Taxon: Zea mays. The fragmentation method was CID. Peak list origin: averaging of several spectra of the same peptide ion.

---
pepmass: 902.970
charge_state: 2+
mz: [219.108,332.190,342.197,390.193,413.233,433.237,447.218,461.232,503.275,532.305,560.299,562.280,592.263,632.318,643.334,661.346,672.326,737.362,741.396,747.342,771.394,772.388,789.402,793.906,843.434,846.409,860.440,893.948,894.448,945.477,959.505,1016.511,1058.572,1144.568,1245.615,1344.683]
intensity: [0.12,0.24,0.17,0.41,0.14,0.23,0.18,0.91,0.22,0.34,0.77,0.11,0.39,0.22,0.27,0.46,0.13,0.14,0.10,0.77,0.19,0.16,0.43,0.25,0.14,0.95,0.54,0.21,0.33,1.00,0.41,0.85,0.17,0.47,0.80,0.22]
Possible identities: {"FALEVTQAVVDEIGADK": "secure, 99%"}
Modifications: none
Elemental formula: C80H129N19O28
Theoretical neutral mass: 1803.9254 Da
Explained intensity: 92%
Bonds covered: 12 of 16
Order not fixed by the main ion series: F1-A2, G14-K17
Peak identities: 219.108: b2, 332.190: b3, 342.197: internal LEV, 390.193: y4, 413.233: internal ALEV, 433.237: a4, 461.232: b4, 503.275: y5, 532.305: a5, 560.299: b5, 632.318: y6, 643.334: b6-H2O, 661.346: b6, 737.362: y14++, 747.342: y7, 771.394: b7-H2O, 772.388: b7-H2O isotope, 789.402: b7, 793.906: y15++, 846.409: y8, 860.440: b8, 893.948: p-H2O++, 894.448: p-NH3++, 945.477: y9, 959.505: b9, 1016.511: y10, 1058.572: b10, 1144.568: y11, 1245.615: y12, 1344.683: y13